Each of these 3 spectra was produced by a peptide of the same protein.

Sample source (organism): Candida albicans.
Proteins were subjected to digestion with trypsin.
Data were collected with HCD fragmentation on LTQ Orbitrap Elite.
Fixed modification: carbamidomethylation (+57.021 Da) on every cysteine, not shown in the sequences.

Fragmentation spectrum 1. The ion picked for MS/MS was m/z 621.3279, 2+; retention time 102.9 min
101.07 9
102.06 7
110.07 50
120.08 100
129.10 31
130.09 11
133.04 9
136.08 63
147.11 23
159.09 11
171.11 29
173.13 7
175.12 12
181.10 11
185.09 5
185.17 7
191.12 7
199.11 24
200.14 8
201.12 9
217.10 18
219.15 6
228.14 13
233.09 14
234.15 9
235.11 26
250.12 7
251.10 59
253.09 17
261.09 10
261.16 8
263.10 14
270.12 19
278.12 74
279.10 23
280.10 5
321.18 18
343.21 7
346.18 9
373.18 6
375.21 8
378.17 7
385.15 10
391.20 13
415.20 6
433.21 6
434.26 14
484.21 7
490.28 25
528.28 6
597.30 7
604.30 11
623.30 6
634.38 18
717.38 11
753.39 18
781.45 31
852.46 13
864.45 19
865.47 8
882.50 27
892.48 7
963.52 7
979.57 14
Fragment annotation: 147.11 y1, 234.15 y2, 321.18 y3, 434.26 y4, 634.38 y6, 781.45 y7, 882.50 y8, 490.28 y9++, 263.10 b2, 129.10 y1-H2O, 130.09 y1-NH3, 865.47 y8-NH3, 235.11 a2, 346.18 int. PTF, 120.08 Imm-F
Rank 1: FDPTFSIISSK, 0.99
Looks chimeric with: DYVFINVEDK [z=2] - 378.17 b3, 604.30 y5, 717.38 y6, 864.45 y7, 963.52 y8

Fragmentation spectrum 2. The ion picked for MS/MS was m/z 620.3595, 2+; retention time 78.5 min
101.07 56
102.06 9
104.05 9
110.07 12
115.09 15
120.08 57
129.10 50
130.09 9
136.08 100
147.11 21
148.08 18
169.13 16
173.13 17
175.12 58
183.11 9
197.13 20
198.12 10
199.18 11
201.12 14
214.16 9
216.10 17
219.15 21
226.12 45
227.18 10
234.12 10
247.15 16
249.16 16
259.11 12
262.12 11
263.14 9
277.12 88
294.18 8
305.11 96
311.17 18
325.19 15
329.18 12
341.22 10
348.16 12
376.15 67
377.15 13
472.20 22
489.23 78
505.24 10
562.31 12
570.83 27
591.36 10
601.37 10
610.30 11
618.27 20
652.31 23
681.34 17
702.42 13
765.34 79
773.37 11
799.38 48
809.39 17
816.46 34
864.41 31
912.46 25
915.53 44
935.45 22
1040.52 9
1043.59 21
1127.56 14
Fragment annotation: 175.12 y1, 601.37 y5, 702.42 y6, 816.46 y7, 915.53 y8, 1043.59 y9, 570.83 y10++, 197.13 b2, 325.19 b3, 562.31 y10-NH3++, 169.13 a2, 101.07 Imm-Q, 102.06 Imm-E
Rank 1: VPQVNTAELLR, 0.99
Looks chimeric with: ISQIFFQSDR [z=2] - 201.12 b2, 329.18 b3, 652.31 y5, 799.38 y6, 912.46 y7, 1040.52 y8, 1127.56 y9

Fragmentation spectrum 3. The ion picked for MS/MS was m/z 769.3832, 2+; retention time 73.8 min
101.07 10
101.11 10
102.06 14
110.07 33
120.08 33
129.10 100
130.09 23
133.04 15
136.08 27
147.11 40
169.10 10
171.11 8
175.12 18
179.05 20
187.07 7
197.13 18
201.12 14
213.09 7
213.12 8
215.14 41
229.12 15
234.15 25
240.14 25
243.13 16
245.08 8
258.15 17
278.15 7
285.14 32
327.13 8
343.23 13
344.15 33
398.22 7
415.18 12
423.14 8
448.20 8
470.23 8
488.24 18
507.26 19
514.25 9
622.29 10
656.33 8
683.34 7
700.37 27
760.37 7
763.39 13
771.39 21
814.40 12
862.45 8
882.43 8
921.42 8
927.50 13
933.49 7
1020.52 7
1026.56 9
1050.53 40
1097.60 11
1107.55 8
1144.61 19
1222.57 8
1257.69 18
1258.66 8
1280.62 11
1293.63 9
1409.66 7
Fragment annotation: 147.11 y1, 234.15 y2, 507.26 y4, 622.29 y5, 882.43 y7, 1050.53 y9, 1280.62 y11, 1409.66 y12, 258.15 b2, 488.24 b4, 656.33 b6, 129.10 y1-H2O, 130.09 y1-NH3, 240.14 b2-H2O, 470.23 b4-H2O, 101.11 a1, 423.14 int. FDC, 102.06 Imm-E, 120.08 Imm-F, 133.04 Imm-C(cam)
Rank 1: KETEPAIFDCISK, 0.99

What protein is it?
Serine/threonine-protein kinase TOR (TOR1, A0A1D8PHX3).